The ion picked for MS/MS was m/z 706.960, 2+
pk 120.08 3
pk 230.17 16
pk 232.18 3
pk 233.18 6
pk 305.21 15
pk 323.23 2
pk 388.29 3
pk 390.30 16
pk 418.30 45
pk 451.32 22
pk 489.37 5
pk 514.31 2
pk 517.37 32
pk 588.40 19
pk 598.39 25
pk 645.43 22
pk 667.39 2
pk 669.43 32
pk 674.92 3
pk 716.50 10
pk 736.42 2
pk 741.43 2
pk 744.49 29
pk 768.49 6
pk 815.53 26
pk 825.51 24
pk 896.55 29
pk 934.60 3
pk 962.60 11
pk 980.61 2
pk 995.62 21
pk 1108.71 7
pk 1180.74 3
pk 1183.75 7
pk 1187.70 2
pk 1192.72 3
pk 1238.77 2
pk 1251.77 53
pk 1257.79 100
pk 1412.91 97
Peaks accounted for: 451.32 -> y1 +K[+304.2071], 598.39 -> y2 +F, 669.43 -> y3 +A, 768.49 -> y4 +V, 825.51 -> y5 +G, 896.55 -> y6 +A, 995.62 -> y7 +V, 418.30 -> b1 +[+304.2071]-L, 517.37 -> b2 +V, 588.40 -> b3 +A, 645.43 -> b4 +G, 744.49 -> b5 +V, 815.53 -> b6 +A, 962.60 -> b7 +F, 390.30 -> a1, 489.37 -> a2, 716.50 -> a5, 934.60 -> a7, 1412.91 -> p, 120.08 -> imm F, 305.21 -> cleaved tag
Candidate sequences:
  [+304.2071]-LVAGVAFK[+304.2071] [very high]
Elemental formula: C55[13C]14H115N11[15N]4O15
Theoretical neutral mass: 1411.9048 Da
Intensity explained: 69%
Bond coverage: 7 of 7

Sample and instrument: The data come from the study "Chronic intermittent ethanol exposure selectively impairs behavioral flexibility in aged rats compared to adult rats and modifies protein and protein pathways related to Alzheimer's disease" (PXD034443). The sample analysed here came from Rattus norvegicus. Experimental condition: material: hippocampus; time: young adult (8 weeks old at start); tmt mix: ethanol gavage and water gavage rats; fraction: 22. Enzyme used for proteolysis: trypsin. The instrument was Q Exactive HF.